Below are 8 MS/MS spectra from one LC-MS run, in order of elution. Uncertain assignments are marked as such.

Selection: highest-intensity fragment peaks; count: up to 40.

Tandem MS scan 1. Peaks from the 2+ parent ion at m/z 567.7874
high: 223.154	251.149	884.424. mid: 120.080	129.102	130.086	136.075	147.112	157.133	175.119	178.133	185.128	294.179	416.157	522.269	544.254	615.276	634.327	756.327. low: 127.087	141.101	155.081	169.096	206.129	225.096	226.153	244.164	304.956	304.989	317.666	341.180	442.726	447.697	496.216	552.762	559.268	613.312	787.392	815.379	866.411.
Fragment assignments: 223.154 a2, 251.149 b2, 884.424 y7, 129.102 y1-18, 147.112 y1, 120.080 Imm-F, 294.179 y2, 130.086 y1-17, 522.269 y4, 787.392 y6, 442.726 y7^2+, 226.153 int(PK), 866.411 y7-18, 613.312 b5, 559.268 precursor-17^2+
First choice: HLPKDPMFK and a sodium ion in place of a proton (+21.982 Da), position not fixed by the fragments
Conf.: good, 90%
Measured neutral mass: 1133.560 Da

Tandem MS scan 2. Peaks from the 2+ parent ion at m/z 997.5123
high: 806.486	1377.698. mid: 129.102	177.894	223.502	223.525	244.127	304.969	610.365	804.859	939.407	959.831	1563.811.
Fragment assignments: 806.486 y7, 1377.698 y14, 1563.811 y15, 244.127 b2, 610.365 y5, 129.102 y1-18
First choice: KDSVWGSGGGQQPVNHLVK at M+1
Conf.: good, 90%
Taxon: Mus musculus
Measured neutral mass: 1993.010 Da (M+1 peak)
Order taken from the database: K1-D2, S3-V4, G6-Q12, P13-V14, N15-K19

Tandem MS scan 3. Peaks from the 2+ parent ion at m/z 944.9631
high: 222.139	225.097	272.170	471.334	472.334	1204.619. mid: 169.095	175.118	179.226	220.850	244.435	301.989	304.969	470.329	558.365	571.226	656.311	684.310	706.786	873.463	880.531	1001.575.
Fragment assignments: 1204.619 y11, 225.097 b2, 873.463 y8, 684.310 b6, 571.226 b5, 175.118 y1
First choice: HSMTNLPAYPAPQAPHR at M+1
Conf.: good, 90%
Taxon: Mus musculus
Measured neutral mass: 1887.912 Da (M+1 peak)
Order taken from the database: H1-S2, M3-N5, P7-Y9, P10-H16

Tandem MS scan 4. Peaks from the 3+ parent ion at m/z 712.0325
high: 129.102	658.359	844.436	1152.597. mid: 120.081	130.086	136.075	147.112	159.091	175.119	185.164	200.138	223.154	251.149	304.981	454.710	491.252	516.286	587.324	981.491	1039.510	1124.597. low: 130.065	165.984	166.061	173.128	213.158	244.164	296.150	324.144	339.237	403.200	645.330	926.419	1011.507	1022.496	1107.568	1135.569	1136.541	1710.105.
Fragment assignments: 844.436 y7, 658.359 y6, 1152.597 b10, 981.491 y8, 587.324 y5, 175.119 y1, 251.149 int(LH), 1039.510 b9, 491.252 y8^2+, 1124.597 a10, 516.286 y4, 223.154 int(LH-28), 159.091 Imm-W, 454.710 b8-18^2+, 296.150 int(HW-28), 1135.569 b10-17, 645.330 b11^2+, 324.144 int(HW), 926.419 b8, 403.200 y3, 1022.496 b9-17
First choice: QPDRENVSLLHWAAINNR at M+1
Conf.: firm, 99%
Taxon: Mus musculus
Measured neutral mass: 2133.076 Da (M+1 peak)
Order taken from the database: Q1-S8

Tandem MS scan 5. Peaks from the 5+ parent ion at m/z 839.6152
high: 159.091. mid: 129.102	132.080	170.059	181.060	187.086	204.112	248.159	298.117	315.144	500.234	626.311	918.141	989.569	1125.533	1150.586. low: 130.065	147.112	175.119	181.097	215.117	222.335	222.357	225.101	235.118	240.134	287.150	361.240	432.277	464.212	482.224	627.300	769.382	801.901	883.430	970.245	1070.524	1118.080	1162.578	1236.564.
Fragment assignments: 159.091 Imm-W, 298.117 b2-17, 1150.586 y10, 315.144 b2, 129.102 y1-18, 248.159 y2, 626.311 int(PVKDAD), 500.234 int(PTATE), 287.150 a2, 235.118 int(PH), 361.240 y3, 883.430 y7, 147.112 y1, 432.277 y4, 627.300 b11^2+, 1118.080 y19^2+
First choice: WQPTATEPVKDADPHFHHFLLSQ[Deamidated]TEKPAVC[Carbamidomethyl]YQAITK at M+2
Conf.: tentative, 50%
Competing matches: WQPTATEPVKDADPHFHHFLLSQTEKPAVC[Carbamidomethyl]YQAITK at M+3, tentative, 40%
Taxon: Mus musculus
Measured neutral mass: 4193.040 Da (M+2 peak)

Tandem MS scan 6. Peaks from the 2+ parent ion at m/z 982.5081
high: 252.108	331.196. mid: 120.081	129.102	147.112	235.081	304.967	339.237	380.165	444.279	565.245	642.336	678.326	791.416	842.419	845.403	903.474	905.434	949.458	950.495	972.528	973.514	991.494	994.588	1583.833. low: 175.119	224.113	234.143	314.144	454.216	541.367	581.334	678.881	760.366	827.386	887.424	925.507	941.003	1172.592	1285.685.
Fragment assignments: 252.108 b2, 331.196 y3, 235.081 b2-17, 972.528 y8, 678.326 b6, 380.165 b3, 642.336 int(PFFHL), 147.112 y1, 129.102 y1-18, 991.494 b9, 444.279 y4, 791.416 b7, 565.245 b5, 120.081 Imm-F, 1583.833 y14, 760.366 b13^2+, 224.113 a2, 234.143 y2, 1172.592 y10, 581.334 y5, 1285.685 y11, 314.144 int(QGQ)
First choice: NHQGQLIAEPFFHLPSK at M+1
Conf.: firm, 99%
Taxon: Mus musculus
Measured neutral mass: 1963.002 Da (M+1 peak)
Order taken from the database: N1-H2, G4-Q5, A8-E9, P10-F12

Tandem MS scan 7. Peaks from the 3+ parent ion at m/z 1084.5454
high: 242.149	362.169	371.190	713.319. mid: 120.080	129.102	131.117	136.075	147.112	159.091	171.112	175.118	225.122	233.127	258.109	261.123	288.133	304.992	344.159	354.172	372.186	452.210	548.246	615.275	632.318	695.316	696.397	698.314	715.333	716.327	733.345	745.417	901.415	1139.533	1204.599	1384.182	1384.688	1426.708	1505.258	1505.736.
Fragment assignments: 242.149 b2, 371.190 b3, 175.118 y1, 1384.688 y24^2+ 13C, 1426.708 y12, 745.417 y6, 225.122 b2-17, 1384.182 y24^2+, 1505.258 y26^2+
First choice: IQELTQMLQESHSSLVSTNEHLLQELSR at M+1
Conf.: tentative, 60%
Measured neutral mass: 3250.614 Da (M+1 peak)

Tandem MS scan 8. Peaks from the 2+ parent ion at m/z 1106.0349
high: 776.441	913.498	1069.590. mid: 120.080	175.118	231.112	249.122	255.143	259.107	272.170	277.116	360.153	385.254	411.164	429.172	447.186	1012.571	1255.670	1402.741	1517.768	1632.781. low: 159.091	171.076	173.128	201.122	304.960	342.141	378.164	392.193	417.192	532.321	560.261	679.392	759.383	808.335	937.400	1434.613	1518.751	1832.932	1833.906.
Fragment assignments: 776.441 y6, 913.498 y7, 1069.590 y9, 272.170 y2, 1255.670 y10, 1632.781 y13, 249.122 a2, 1402.741 y11, 447.186 b4-18, 277.116 b2, 120.080 Imm-F, 175.118 y1, 360.153 b3-18, 1517.768 y12, 385.254 y3, 259.107 b2-18, 255.143 y2-17, 1012.571 y8, 560.261 b5-18, 1434.613 b12, 532.321 y4, 378.164 b3, 159.091 Imm-W, 392.193 int(PFF), 679.392 y5, 937.400 b8-18, 808.335 b7, 173.128 int(SI-28), 201.122 int(SI), 759.383 y12^2+
First choice: EFTSIDDFWGVHPFFIPR at M+1
Conf.: firm, 99%
Taxon: Mus musculus
Measured neutral mass: 2210.055 Da (M+1 peak)
Order taken from the database: E1-F2, S4-I5

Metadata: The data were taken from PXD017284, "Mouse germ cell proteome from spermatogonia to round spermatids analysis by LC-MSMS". Sampled organism(s): Mus musculus. Proteomic profiling of mouse male germ cells isolated at nine sub-stages of spermatogenesis, from spermatogonia through meiosis to round spermatids. Each sample's peptides were split into five high-pH fractions and each fraction was analysed three times. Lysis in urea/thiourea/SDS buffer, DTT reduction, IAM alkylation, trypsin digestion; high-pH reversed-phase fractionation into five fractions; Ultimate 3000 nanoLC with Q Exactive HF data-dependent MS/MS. The sample: material: male germ cells; fraction: fraction 4. Digestion was done with trypsin. Instrument and fragmentation method: Q Exactive HF, HCD.